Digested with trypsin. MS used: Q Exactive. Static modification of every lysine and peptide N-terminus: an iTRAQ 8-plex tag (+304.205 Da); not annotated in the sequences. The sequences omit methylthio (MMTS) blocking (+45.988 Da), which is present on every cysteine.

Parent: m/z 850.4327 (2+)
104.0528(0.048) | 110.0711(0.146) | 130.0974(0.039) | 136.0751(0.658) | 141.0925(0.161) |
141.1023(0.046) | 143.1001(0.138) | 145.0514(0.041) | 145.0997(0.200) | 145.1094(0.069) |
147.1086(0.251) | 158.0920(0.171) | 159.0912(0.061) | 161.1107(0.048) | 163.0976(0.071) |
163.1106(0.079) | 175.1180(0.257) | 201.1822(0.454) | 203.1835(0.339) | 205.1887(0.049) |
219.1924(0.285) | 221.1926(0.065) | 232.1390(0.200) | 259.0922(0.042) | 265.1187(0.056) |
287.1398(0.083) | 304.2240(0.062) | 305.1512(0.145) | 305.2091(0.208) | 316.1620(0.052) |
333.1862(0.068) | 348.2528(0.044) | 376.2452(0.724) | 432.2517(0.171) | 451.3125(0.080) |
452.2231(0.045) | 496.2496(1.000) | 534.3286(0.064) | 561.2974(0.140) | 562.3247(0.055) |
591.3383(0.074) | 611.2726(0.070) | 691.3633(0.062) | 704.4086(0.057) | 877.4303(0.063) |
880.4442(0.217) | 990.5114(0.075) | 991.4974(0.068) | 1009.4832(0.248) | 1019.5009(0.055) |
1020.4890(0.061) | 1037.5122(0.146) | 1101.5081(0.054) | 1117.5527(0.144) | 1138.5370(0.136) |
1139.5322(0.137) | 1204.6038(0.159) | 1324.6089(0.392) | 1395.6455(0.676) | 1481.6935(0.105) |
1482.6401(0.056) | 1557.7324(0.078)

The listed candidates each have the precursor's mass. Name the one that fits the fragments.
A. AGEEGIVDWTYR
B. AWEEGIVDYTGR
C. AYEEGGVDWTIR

Candidate B. The b and y ion matches total 6 for A, 15 for B and 3 for C.

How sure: confident
Assignments: y4+ at 496.2496, b1+ at 376.2452, imm Y at 136.0751, y11+ at 1324.6089, y1+ at 175.1180, y9+ at 1009.4832, y8+ at 880.4442, tag ion at 305.2091, y2+ at 232.1390, y1-NH3+ at 158.0920, b8+ at 1204.6038, y10+ iso1 at 1139.5322, y10+ at 1138.5370, b6+ at 990.5114, y5+ at 611.2726, y3+ at 333.1862, a2+ at 534.3286, b5+ at 877.4303, b3+ at 691.3633, imm W at 159.0912, internal-YT at 265.1187, b2+ at 562.3247, y3-NH3+ at 316.1620, a1+ at 348.2528, internal-EE at 259.0922